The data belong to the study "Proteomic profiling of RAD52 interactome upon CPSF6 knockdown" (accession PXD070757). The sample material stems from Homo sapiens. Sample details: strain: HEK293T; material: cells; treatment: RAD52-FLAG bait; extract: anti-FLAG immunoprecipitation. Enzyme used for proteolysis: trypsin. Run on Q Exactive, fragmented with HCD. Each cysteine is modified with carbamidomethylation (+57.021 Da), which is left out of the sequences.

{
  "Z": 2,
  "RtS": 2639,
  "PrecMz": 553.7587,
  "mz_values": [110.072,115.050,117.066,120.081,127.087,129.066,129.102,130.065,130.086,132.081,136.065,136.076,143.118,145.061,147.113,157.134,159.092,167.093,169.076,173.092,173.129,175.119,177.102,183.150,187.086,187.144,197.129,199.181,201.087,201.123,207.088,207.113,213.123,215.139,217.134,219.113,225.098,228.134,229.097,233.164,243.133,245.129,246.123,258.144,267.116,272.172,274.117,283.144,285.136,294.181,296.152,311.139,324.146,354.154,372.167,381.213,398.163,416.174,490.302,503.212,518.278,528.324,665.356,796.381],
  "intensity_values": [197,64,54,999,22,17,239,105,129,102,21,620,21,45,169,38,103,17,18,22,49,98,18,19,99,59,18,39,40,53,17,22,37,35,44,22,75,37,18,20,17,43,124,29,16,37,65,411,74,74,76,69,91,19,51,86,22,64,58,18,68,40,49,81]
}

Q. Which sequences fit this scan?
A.
* FYMFHSFK: highly likely, 95%

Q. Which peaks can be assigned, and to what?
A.
  110.072 imm H
  120.081 imm F
  129.102 y1-H2O
  130.086 y1-NH3
  136.076 imm Y
  147.113 y1
  207.088 int(HS-H2O)
  225.098 int(HS)
  283.144 a2
  285.136 int(FH)
  294.181 y2
  311.139 b2
  354.154 int(FHS-H2O)
  372.167 int(FHS)
  381.213 y3
  398.163 b6-H2O^2
  416.174 int(MFH)
  796.381 y6